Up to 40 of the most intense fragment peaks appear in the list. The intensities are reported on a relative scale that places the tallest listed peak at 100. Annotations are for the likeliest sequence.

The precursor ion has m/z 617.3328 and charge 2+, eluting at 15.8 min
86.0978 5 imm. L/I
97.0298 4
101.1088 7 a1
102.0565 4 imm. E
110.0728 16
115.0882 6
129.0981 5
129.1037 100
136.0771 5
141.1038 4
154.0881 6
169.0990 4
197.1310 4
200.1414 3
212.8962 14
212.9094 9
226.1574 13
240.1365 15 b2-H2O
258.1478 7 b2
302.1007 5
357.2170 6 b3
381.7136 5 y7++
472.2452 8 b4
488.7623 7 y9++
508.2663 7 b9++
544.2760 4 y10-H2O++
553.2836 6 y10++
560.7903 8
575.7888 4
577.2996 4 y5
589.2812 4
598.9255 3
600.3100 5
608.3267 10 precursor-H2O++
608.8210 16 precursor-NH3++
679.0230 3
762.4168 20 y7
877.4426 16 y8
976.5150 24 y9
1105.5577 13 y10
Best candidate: KEVDGKSRDSL
Posterior probability: 99%
Not ruled out: none in contention
Calculated mass: 1232.6361 Da
Explained intensity: 45%
Bond coverage: 6 of 10
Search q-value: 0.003
Taxon: Homo sapiens

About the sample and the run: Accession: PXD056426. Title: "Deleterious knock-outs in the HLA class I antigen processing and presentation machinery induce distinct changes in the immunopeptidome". Taxonomy: Homo sapiens. Sample conditions: strain: HAP1; material: cultured cells; extract: HLA class I immunopeptides (W6/32 immunoprecipitation). The workflow contained no protease digestion step. The peptide ions were fragmented by HCD; the mass spectrometer was Q Exactive HF.